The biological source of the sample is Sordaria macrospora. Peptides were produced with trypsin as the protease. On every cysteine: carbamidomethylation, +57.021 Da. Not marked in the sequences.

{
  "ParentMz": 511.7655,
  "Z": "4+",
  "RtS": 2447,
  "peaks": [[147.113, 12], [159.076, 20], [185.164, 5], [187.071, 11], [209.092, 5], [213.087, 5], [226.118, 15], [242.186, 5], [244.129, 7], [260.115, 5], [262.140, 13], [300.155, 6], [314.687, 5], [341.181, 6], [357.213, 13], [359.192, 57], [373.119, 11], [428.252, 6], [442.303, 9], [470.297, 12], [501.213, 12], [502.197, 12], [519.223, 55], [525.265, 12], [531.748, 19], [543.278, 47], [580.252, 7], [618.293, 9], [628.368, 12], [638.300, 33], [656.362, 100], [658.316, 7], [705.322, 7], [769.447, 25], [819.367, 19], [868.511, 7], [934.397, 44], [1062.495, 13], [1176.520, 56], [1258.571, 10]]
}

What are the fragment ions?
147.113: y1 +K | 262.140: y2 +D | 359.192: y3 +P | 519.223: y4 +C | 260.115: y4^2 | 618.293: y5 +V | 705.322: y6 +S | 819.367: y7 +N | 934.397: y8 +D | 1062.495: y9 +K | 531.748: y9^2 | 1176.520: y10 +N | 638.300: y11^2 +V | 187.071: b2 +DA | 300.155: b3 +L | 428.252: b4 +K | 543.278: b5 +D | 656.362: b6 +I | 769.447: b7 +I | 868.511: b8 +V | 244.129: y2-H2O | 341.181: y3-H2O | 501.213: y4-H2O | 502.197: y4-NH3 | 580.252: y10-NH3^2 | 1258.571: y11-NH3 | 525.265: b5-H2O | 159.076: a2 | 628.368: a6 | 213.087: internal PD | 242.186: internal LK | 357.213: internal LKD | 373.119: internal CPD | 470.297: internal LKDI

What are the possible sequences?
DALKDIIVNKDNSVCPDK (0.99)